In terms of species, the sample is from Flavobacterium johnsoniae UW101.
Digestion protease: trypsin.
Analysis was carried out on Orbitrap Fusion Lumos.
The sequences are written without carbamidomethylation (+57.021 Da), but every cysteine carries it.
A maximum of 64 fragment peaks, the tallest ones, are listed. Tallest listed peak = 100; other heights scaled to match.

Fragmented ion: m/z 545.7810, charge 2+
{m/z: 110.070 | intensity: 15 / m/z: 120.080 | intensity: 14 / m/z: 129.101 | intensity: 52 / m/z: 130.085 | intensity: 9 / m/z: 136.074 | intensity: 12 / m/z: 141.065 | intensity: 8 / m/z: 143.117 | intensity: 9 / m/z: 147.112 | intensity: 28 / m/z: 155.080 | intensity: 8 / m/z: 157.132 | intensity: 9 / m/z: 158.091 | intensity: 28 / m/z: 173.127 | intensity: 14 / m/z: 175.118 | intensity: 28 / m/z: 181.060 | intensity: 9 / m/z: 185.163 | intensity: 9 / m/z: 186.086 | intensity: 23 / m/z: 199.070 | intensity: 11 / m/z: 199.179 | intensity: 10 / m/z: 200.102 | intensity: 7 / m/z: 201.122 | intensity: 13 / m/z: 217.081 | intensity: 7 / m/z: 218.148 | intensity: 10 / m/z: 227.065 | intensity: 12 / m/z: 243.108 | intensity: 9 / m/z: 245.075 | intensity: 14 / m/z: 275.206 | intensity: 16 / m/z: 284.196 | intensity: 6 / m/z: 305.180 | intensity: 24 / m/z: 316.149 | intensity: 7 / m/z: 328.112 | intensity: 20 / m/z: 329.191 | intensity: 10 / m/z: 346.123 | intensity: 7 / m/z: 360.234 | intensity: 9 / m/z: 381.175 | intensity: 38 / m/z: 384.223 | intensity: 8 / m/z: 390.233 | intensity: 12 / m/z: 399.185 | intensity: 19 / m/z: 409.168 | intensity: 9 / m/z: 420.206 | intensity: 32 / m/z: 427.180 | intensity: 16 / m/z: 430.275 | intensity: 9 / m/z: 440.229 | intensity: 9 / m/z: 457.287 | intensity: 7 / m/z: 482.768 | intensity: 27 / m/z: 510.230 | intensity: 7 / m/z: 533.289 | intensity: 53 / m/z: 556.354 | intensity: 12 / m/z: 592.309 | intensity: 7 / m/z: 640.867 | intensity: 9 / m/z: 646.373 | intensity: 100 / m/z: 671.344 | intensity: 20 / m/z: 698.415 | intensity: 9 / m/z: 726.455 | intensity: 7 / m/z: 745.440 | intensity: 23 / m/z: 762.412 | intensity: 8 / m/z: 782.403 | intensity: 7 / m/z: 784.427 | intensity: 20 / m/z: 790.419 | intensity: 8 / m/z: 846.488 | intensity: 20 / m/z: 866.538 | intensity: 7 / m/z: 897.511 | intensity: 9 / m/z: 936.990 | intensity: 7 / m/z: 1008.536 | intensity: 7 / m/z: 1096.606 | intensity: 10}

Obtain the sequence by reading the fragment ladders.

Precursor neutral mass is 1089.547 Da (m/z 545.7810, charge state 2+).

y-ion ladder, read starting at the C-terminus, from H2O plus a proton (19.018):
y1 147.112: +128.094 = K
y2 218.148: +71.036 = A
y3 305.180: +87.032 = S
y4 420.206: +115.026 = D
y5 533.289: +113.083 = L/I
y6 646.373: +113.084 = L/I
y7 745.440: +99.067 = V
y8 846.488: +101.048 = T
What remains between the final y ion and the whole peptide (MH+)? 244.07 = a gap, perhaps D + E

b series, N-terminal end first, starting from the mass of a proton (1.007):
b2 245.075: +244.068 = a gap, perhaps D + E
b3 346.123: +101.048 = T

What the steps support is <244.068>TVLLDSAK; they leave the rest open. I and L are not distinguished.

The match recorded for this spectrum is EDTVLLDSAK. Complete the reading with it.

244.068 = ED (calculated 244.070)
Calculated mass 1089.555 Da; observed 1089.547 Da.

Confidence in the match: 99%
Annotation:
129.101  y1-H2O
130.085  y1-NH3
147.112  y1
201.122  y2-NH3
217.081  a2
218.148  y2
227.065  b2-H2O
245.075  b2
305.180  y3
316.149  int DTV
328.112  b3-H2O
346.123  b3
420.206  y4
427.180  b4-H2O
533.289  y5
646.373  y6
745.440  y7
846.488  y8